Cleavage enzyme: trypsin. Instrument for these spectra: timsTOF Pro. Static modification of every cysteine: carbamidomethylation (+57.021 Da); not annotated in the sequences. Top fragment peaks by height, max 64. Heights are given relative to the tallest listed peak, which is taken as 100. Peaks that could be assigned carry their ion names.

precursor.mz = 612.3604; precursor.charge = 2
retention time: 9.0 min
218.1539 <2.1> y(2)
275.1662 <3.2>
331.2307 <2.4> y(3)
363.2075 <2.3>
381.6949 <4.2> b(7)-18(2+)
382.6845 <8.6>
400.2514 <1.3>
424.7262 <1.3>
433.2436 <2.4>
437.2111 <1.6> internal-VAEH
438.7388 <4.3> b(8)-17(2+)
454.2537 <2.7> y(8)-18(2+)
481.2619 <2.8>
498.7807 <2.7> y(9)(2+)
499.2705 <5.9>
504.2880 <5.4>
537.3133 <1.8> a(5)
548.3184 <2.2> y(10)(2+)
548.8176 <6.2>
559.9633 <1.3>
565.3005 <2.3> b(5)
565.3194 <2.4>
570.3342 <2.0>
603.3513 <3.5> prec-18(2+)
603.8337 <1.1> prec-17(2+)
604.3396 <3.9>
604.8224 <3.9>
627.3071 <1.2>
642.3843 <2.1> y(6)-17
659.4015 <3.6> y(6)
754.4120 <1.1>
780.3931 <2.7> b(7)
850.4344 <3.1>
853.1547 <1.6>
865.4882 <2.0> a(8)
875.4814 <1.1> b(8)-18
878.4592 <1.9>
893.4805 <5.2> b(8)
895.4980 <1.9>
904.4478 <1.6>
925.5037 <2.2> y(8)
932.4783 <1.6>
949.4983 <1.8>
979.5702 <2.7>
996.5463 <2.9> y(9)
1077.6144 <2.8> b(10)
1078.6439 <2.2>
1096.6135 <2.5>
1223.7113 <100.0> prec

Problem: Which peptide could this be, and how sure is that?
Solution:
- KVAEHSQIIAK | firm

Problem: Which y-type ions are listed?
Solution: y2, y3, y6, y8, y9 and y10.

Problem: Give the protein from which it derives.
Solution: L-arabinose isomerase (araA, A5FKW3), residues 26 to 36.